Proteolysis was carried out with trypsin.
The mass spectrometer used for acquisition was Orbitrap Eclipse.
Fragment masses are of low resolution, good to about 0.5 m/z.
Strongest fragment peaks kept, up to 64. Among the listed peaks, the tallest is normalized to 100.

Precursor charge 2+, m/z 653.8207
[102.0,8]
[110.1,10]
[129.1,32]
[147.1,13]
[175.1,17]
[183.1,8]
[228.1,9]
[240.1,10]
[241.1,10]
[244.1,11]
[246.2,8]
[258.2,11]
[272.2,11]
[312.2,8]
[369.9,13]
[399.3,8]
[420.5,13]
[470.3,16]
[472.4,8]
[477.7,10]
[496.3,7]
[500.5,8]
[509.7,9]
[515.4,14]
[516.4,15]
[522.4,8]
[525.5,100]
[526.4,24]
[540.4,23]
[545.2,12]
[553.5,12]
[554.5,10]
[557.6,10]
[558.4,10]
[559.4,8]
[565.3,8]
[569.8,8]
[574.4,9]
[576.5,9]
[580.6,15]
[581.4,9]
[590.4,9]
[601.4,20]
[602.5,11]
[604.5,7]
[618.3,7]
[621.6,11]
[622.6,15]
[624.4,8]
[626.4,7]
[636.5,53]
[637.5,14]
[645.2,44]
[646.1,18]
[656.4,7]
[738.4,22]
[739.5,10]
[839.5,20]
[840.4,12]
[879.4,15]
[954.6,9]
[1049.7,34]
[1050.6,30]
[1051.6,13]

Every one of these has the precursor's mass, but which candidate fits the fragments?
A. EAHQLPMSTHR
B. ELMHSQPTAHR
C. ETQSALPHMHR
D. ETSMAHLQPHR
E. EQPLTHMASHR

Candidate E: EQPLTHMASHR. Counting the matched b and y ions gives 4 for A, 3 for B, 3 for C, 2 for D and 13 for E.

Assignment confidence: 0.99
Annotation:
175.1: y1
312.2: y2
399.3: y3
470.3: y4
601.4: y5
738.4: y6
369.9: y6^2
839.5: y7
420.5: y7^2
1049.7: y9
525.5: y9^2
258.2: b2
240.1: b2-H2O
241.1: b2-NH3
645.2: parent-H2O^2
110.1: immonium H
739.5: y6 iso1
840.4: y7 iso1